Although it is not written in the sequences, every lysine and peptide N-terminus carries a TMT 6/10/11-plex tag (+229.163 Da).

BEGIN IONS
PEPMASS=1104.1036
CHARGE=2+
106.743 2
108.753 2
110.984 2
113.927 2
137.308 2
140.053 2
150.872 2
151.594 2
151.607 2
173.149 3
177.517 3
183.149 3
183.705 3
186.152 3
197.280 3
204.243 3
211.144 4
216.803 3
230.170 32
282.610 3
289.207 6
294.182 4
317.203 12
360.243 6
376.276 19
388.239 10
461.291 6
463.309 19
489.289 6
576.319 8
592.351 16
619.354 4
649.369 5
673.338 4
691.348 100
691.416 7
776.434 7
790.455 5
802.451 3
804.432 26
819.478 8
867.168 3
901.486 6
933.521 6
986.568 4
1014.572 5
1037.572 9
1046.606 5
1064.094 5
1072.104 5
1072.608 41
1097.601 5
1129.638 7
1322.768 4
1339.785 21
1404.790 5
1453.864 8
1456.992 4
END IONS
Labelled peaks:
691.348 → b_5
230.170 → whole tag
804.432 → b_6
1339.785 → y_10-64
376.276 → y_1
463.309 → y_2
592.351 → y_3
317.203 → b_1
388.239 → b_2
576.319 → b_4
819.478 → y_5
1129.638 → y_8-64
691.416 → y_4
776.434 → a_6
901.486 → b_7
489.289 → b_3
933.521 → y_6
461.291 → a_3
289.207 → a_1
360.243 → a_2
1014.572 → b_8
1097.601 → b_9-64
1046.606 → y_7
1072.104 → precursor-64^2
986.568 → a_8
673.338 → b_5-18
211.144 → int IP
802.451 → y_5-17
183.149 → int IP-28
Candidate: SATSDIPLM(+15.99)LNQVESK
Probability: 99%
PTMs: oxidation on M9 | Elemental formula: C89[13C]8H165N21[15N]2O32S | Explained intensity: 73% | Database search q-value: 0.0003 | Species: Canis lupus | Observed mass: 2206.193 Da | Stretches of unproven order: none

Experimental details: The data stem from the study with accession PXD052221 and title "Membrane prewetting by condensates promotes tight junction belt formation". Derived from Canis lupus familiaris. Sample details: strain: MDCK-II. Proteins were digested with trypsin. Measured on Orbitrap Fusion Lumos.